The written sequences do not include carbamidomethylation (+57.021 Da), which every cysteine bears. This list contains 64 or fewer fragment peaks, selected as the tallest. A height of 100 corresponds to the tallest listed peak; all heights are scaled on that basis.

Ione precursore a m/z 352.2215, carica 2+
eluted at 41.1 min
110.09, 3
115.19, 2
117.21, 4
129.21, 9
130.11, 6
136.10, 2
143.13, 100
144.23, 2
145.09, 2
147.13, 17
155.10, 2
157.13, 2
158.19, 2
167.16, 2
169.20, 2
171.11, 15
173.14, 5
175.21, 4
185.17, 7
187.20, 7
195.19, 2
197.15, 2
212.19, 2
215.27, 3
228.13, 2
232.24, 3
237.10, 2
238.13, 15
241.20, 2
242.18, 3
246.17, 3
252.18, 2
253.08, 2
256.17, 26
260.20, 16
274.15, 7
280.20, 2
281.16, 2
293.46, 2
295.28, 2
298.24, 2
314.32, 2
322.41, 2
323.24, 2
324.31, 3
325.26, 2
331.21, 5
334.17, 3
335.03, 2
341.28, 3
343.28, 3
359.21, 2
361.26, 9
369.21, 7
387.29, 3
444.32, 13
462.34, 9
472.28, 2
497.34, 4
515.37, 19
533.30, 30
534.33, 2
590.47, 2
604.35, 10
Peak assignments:
129.21,y_1-H2O
143.13,a_2
147.13,y_1
171.11,b_2
260.20,y_2
361.26,y_3
444.32,b_5 or y_4-H2O
462.34,y_4
515.37,y_5-H2O
533.30,y_5
534.33,y_5 iso1
Matches:
1) GLATTIK (99%)
Modified residues: none
Elemental formula: C31H58N8O10
Precursor mass error: +1.2 ppm
Explained intensity: 55%
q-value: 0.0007
Residues the ladder does not order: G1-L2

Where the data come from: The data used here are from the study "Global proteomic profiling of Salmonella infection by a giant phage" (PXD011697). Organism of origin: Salmonella phage SPN3US. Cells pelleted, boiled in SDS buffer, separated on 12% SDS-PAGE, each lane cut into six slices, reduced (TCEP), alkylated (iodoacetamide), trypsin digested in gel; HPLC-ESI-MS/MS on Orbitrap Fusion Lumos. Sample conditions: material: cells; medium: M9CA medium with glucose. Digestion was done with trypsin. The mass spectrometer used for acquisition was Orbitrap Fusion Lumos. Low-resolution MS/MS; allow 0.5 m/z on fragment masses.